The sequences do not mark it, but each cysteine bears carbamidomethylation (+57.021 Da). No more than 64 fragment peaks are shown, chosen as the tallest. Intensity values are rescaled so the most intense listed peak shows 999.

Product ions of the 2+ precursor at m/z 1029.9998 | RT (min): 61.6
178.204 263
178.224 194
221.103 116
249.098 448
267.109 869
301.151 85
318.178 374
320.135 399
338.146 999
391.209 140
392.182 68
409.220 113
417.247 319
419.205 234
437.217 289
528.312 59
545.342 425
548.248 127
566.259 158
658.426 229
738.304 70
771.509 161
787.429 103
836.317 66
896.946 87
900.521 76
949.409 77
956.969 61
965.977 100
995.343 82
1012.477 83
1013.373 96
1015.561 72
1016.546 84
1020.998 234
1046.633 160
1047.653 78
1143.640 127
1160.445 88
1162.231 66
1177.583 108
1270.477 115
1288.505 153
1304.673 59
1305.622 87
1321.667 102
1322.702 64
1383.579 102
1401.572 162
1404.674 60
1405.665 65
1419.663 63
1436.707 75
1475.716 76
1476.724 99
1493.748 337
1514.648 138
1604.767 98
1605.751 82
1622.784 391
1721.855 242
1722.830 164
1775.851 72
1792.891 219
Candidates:
#1 EHAVEGDCDFQLLKVNGK, confident, 99%
Modified residues: only the fixed ones
Calculated monoisotopic mass: 2057.9840 Da
Mass error: +0.5 ppm
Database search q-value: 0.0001
Order not fixed by the main ion series: E1-H2, C8-D9, N16-K18
Annotated peaks: b2-H2O 249.098; b2 267.109; y3-NH3 301.151; y3 318.178; b3-H2O 320.135; b3 338.146; a4 409.220; y4 417.247; b4-H2O 419.205; b4 437.217; y5-NH3 528.312; y5 545.342; b5-H2O 548.248; b5 566.259; y6 658.426; b7 738.304; y7 771.509; y16(2+) 896.946; y17-NH3(2+) 956.969; b9-H2O 995.343; b9 1013.373; precursor-H2O(2+) 1020.998; y9 1046.633; y10-H2O 1143.640; b10 1160.445; b11-H2O 1270.477; b11 1288.505; y11-NH3 1304.673; b12-H2O 1383.579; b12 1401.572; y12 1436.707; y13-H2O 1475.716; y13-NH3 1476.724; y13 1493.748; b13 1514.648; y14-H2O 1604.767; y14-NH3 1605.751; y14 1622.784; y15 1721.855; y16-NH3 1775.851; y16 1792.891

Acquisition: Species of origin: Macaca mulatta. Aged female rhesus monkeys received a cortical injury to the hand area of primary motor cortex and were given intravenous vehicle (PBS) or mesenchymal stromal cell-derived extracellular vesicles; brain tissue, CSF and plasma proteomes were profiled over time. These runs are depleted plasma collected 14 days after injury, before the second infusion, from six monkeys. Proteolytic enzyme: trypsin. Fragment spectra were generated by HCD and measured on Orbitrap Fusion Lumos.